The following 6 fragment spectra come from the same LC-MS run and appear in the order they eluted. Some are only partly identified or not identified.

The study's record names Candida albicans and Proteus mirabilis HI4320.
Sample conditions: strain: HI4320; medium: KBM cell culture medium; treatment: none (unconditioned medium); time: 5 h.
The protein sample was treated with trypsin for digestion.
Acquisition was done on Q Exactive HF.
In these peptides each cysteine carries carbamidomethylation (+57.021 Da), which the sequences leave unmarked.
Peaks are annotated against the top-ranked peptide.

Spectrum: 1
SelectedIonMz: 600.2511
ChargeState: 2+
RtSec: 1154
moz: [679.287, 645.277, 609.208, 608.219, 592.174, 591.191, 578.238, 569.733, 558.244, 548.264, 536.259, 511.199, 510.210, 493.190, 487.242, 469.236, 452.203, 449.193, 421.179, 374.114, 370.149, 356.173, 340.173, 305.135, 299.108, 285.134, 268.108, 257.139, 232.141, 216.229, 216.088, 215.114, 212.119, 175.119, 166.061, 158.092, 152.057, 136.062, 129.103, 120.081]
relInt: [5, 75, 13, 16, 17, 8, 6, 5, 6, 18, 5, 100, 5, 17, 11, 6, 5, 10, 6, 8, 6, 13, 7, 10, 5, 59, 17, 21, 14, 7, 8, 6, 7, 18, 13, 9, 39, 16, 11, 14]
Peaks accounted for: no assignments
Candidate: no reliable match

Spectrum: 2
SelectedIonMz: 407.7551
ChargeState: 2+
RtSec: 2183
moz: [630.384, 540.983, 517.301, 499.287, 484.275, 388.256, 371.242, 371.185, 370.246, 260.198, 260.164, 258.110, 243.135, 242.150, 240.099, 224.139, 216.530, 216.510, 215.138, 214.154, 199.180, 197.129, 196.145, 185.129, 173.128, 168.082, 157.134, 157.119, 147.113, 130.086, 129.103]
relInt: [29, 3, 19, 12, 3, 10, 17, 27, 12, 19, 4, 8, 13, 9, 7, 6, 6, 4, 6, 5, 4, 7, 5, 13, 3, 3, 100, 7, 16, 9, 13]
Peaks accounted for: 147.11 y1 +K; 260.20 y2 +L; 388.26 y3 +Q; 517.30 y4 +E; 630.38 y5 +I; 185.13 b2 +AI; 129.10 y1-H2O; 130.09 y1-NH3; 370.25 y3-H2O; 499.29 y4-H2O; 157.13 a2; 214.15 internal QL-CO; 215.14 internal IE-CO; 240.10 internal EQ-H2O; 242.15 internal QL; 243.14 internal IE; 258.11 internal EQ; 484.28 internal IIEQ
Candidate: AIIEQLK
P(correct): 90%

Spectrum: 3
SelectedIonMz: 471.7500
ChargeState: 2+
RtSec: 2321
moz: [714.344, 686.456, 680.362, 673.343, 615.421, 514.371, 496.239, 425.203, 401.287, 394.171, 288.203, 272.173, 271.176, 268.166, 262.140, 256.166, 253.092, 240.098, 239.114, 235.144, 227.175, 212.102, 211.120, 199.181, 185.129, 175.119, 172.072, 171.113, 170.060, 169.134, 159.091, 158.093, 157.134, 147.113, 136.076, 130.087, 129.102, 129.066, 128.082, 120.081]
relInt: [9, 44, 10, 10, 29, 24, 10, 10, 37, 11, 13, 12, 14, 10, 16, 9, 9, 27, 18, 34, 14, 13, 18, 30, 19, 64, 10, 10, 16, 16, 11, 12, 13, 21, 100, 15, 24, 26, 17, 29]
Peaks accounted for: 147.11 y1 +K; 262.14 y2 +D; 425.20 y3 +Y; 496.24 y4 +A; 680.36 y6 +AL; 129.10 y1-H2O; 130.09 y1-NH3; 235.14 a2; 256.17 internal ALA; 136.08 imm Y
Candidate: YVALAYDK
P(correct): 90%
Likely co-fragmented peptide: QQATILIR, 2+, precursor 471.79. Ions: 175.12 y1; 288.20 y2; 401.29 y3; 514.37 y4; 615.42 y5; 686.46 y6

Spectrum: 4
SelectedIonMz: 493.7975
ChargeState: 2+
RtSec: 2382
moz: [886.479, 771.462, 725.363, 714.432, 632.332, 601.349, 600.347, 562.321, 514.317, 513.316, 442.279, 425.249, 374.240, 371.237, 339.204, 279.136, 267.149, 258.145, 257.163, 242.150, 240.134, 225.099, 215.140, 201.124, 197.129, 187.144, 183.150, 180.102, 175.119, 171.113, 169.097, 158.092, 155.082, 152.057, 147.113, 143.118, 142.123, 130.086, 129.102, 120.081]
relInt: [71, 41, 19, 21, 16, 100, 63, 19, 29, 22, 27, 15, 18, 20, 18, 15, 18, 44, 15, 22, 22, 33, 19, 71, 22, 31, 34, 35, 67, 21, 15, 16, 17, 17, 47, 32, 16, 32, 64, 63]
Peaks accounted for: 147.11 y1 +K; 129.10 y1-H2O; 130.09 y1-NH3; 339.20 b3-H2O
Candidate: KIDLEQLK
P(correct): 45%
Alternative assignments: anything else, probability 55%

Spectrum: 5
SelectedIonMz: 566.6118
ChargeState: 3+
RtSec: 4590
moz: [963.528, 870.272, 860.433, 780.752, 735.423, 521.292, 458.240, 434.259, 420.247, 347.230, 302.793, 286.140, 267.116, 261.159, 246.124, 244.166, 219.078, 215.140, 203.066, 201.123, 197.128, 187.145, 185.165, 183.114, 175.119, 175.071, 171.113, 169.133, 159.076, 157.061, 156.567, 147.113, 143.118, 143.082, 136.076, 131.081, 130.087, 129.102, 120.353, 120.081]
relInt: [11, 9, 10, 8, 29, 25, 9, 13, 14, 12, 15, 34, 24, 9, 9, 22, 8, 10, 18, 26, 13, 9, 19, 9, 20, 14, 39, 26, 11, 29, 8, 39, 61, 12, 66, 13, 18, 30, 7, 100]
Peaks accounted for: no assignments
Candidate: no confident match

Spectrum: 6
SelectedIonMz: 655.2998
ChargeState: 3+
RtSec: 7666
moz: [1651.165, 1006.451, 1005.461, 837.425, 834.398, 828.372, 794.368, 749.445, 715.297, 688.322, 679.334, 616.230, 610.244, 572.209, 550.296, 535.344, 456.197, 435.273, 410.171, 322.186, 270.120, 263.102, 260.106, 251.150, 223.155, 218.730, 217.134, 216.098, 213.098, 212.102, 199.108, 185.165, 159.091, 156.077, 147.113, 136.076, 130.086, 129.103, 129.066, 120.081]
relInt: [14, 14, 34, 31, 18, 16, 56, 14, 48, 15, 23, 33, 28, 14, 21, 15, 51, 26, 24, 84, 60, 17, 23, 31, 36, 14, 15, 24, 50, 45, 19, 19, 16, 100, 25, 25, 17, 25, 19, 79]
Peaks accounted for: no assignments
Candidate: no reliable match